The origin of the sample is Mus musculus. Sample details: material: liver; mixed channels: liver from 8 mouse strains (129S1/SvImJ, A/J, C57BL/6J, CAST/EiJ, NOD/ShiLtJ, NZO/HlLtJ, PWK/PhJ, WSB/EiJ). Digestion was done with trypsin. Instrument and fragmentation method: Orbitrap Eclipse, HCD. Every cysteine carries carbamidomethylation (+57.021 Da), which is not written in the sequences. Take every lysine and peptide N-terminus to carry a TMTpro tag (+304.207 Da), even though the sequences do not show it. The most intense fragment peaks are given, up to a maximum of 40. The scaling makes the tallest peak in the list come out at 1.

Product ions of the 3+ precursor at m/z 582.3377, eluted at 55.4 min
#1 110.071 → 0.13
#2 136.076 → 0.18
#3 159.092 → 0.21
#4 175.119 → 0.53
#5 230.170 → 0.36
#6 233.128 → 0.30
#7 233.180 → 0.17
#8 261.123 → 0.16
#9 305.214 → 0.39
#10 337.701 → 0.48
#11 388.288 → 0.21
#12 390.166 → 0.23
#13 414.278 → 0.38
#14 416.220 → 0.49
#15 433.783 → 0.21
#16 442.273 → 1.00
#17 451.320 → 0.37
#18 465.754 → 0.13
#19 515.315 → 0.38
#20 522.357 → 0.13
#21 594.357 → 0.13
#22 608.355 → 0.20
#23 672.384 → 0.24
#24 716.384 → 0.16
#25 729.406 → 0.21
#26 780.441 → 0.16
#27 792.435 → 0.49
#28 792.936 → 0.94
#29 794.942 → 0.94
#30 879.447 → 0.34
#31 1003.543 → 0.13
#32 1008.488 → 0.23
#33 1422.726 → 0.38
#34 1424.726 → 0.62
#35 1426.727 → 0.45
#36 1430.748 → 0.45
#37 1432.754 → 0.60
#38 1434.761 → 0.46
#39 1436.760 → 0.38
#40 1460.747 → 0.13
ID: KEYWQNLR [confident]
Modifications: only the fixed ones
Elemental formula: C68[13C]14H127N17[15N]4O20
Precursor error: -0.3 ppm
Bond coverage: 7 of 7
Protein match: Betaine--homocysteine S-methyltransferase 1 (Bhmt, O35490)
Organism: Mus musculus
Residues whose order the peaks leave open: none
Ion assignments:
- 136.08: imm(Y)
- 159.09: imm(W)
- 175.12: y1
- 305.21: whole tag
- 433.78: b2²⁺
- 515.32: b3²⁺
- 608.36: b4²⁺
- 672.38: b5²⁺
- 716.38: y5
- 729.41: b6²⁺
- 879.45: y6
- 1008.49: y7